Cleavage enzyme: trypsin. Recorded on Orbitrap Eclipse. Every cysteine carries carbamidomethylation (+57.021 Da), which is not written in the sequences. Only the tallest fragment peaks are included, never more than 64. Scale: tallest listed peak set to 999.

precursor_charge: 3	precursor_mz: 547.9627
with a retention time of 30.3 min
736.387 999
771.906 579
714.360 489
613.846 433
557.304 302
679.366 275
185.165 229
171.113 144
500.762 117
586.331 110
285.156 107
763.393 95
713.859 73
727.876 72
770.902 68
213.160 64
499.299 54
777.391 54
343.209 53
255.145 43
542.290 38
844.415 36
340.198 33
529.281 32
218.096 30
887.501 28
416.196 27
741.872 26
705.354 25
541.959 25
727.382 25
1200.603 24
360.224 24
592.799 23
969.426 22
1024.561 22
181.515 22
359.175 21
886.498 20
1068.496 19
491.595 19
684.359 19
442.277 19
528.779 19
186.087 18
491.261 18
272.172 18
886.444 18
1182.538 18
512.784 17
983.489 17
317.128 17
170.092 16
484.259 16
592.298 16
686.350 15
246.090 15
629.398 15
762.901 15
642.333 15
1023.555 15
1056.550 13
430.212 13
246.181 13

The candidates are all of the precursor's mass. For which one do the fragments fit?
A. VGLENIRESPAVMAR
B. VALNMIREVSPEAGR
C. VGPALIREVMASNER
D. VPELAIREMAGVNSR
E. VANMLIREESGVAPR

Option: E; peptide: VANMLIREESGVAPR.

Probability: 99%
Peak identities:
m/z 171.113: b2
m/z 186.087: AN internal
m/z 218.096: NM-CO internal
m/z 246.090: NM internal
m/z 255.145: y2-NH3
m/z 272.172: y2
m/z 285.156: b3
m/z 317.128: ANM internal
m/z 343.209: y3
m/z 359.175: NML internal
m/z 416.196: b4
m/z 430.212: ANML internal
m/z 442.277: y4
m/z 491.261: y13³⁺
m/z 491.595: y13³⁺+i
m/z 499.299: y5
m/z 500.762: y9²⁺
m/z 528.779: b9²⁺
m/z 529.281: b5
m/z 541.959: p-H2O³⁺
m/z 542.290: p-NH3³⁺
m/z 557.304: y10²⁺
m/z 586.331: y6
m/z 592.298: b11-NH3²⁺
m/z 592.799: b11-NH3²⁺+i
m/z 613.846: y11²⁺
m/z 679.366: y12²⁺
m/z 727.382: y13-H2O²⁺
m/z 727.876: y13-NH3²⁺
m/z 736.387: y13²⁺
m/z 762.901: y14-H2O²⁺
m/z 763.393: y14-NH3²⁺
m/z 771.906: y14²⁺
m/z 844.415: y8
m/z 983.489: y9-NH3
m/z 1056.550: b9
m/z 1200.603: b11
Further peaks fit a co-eluting peptide: VIGSVCHGAEGLVNVK (3+, m/z 546.96): b2 213.160, y2 246.181, y3 360.224, y6 629.398, y9 886.498, y10 1023.555